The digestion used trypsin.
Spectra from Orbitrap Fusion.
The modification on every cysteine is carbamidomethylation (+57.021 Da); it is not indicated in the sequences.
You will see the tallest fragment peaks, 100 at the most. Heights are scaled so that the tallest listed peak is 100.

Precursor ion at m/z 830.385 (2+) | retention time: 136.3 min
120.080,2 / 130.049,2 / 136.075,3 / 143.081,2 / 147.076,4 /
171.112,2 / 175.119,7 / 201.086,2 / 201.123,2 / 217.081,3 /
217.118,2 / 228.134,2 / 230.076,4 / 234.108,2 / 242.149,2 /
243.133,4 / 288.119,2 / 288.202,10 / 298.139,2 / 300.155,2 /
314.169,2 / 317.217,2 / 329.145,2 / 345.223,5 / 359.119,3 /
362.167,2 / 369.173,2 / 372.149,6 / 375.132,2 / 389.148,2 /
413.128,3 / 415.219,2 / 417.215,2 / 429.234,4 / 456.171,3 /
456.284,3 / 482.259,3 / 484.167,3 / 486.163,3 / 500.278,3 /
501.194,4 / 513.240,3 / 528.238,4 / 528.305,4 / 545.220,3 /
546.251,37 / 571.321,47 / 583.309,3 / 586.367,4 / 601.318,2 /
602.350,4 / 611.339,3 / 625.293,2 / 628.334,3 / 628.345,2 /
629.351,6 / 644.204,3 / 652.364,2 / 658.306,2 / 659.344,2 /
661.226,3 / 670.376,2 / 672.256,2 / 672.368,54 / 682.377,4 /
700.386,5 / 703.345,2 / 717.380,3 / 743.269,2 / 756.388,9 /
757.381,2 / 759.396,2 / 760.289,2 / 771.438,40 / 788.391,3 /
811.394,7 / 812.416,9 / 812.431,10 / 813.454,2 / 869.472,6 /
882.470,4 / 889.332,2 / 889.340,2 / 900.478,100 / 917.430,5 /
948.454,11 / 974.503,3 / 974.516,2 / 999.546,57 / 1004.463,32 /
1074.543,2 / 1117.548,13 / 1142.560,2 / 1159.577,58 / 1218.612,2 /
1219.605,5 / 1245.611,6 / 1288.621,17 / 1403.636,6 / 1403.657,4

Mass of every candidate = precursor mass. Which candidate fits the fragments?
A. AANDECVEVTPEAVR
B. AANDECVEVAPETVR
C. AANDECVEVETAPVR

AANDECVEVTPEAVR, candidate A. Matched ions (b and y): 17 for A, 15 for B and 15 for C.

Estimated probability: 0.99
Peak annotations:
143.081  b2
171.112  internal AV
175.119  y1
201.086  internal EA
201.123  internal VT
230.076  internal ND
298.139  internal PEA
300.155  internal EAV
345.223  y3
359.119  internal NDE
372.149  b4
389.148  internal ECV
429.234  internal VEVT
484.167  b5-NH3
500.278  y9++
501.194  b5
571.321  y5
644.204  b6-NH3
661.226  b6
672.368  y6
743.269  b7-NH3
760.289  b7
771.438  y7
882.470  y8-H2O
889.332  b8
900.478  y8
999.546  y9
1142.560  y10-NH3
1159.577  y10
1288.621  y11
1403.657  y12